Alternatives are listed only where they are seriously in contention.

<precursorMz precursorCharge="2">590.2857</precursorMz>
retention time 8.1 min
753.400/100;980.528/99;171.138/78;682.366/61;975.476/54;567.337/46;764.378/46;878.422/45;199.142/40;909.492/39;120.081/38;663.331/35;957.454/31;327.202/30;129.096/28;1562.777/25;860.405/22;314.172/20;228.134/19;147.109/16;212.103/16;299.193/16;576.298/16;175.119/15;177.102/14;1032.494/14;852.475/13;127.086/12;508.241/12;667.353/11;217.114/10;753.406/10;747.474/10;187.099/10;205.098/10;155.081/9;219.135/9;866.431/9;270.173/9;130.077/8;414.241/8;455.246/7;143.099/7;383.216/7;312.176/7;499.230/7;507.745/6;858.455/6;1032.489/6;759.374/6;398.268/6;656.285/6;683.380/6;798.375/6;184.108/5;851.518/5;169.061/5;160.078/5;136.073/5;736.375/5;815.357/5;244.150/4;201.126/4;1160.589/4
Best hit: FGPNTSSDNLK (99%)
Elemental formula: C50H78N14O19
Monoisotopic mass: 1178.5568 Da
Precursor error: +0.1 ppm
Explained intensity: 26%
Cleavages seen: 6 of 10
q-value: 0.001
Precursor neutral mass: 1178.557 Da
Order not fixed by the main ion series: S7-K11
Interpreted peaks:
120.081 → immonium F
177.102 → a2
205.098 → b2
499.230 → b5-18
507.745 → y10-18^2
508.241 → y10-17^2
576.298 → y5
663.331 → y6
764.378 → y7
860.405 → y8-18
878.422 → y8
975.476 → y9
1032.494 → y10

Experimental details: Peptides were produced with trypsin as the protease.